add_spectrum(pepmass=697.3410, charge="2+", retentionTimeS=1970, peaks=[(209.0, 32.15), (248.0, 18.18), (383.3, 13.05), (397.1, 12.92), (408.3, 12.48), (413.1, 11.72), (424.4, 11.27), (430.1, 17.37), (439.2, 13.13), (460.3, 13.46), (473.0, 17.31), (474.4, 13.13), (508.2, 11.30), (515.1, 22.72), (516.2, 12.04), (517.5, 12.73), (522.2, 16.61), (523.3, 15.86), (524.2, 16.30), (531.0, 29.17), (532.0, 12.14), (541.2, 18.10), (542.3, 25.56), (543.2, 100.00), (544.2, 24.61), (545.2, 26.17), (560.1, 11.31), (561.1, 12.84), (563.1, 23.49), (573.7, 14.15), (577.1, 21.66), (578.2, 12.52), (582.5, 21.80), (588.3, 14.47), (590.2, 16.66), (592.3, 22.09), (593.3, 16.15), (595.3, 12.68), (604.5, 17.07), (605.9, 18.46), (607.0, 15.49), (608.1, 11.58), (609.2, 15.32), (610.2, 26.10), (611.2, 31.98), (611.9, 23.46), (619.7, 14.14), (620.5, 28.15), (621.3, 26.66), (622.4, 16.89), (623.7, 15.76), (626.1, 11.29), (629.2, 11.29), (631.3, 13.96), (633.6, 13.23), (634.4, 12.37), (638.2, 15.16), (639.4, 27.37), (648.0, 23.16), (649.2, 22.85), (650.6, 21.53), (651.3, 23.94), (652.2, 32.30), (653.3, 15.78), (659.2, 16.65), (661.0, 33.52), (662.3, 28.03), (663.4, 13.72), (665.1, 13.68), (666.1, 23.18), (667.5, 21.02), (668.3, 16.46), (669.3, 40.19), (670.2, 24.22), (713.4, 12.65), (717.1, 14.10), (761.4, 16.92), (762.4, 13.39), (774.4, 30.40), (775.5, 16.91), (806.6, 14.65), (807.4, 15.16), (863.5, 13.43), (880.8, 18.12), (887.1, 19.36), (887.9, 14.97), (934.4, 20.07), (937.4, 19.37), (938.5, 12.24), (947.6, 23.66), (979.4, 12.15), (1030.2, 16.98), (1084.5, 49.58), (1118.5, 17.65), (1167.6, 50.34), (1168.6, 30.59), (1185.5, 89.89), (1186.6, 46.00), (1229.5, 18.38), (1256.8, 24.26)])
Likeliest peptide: HATFYGEQLAEK
ID confidence: 99%
Formula: C63H92N16O20; Monoisotopic mass: 1392.6674 Da; Mass error: +0.0 ppm; Share of listed intensity explained: 27%; Neutral mass: 1392.667 Da; Residues the ladder does not order: G6-E7, L9-A10, E11-K12
Annotation: y9(2+) 543.2, y10 1185.5, y9 1084.5, y10 13C 1186.6, b2 209.0, y7 774.4, y11 1256.8, a5 592.3, b8 934.4, y8 937.4, b11-18 1229.5, b10 1118.5, y7 13C 775.5, b6-18 659.2, y5 588.3, y4 460.3, b4-18 439.2, y8 13C 938.5

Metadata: Sample origin: Trypanosoma cruzi Dm28c. Recorded for this sample: strain: Dm28c; genotype: wild type. Enzymatic digestion was performed using trypsin. The peptides were measured on LTQ Orbitrap XL ETD. Low-resolution MS/MS; allow 0.5 m/z on fragment masses.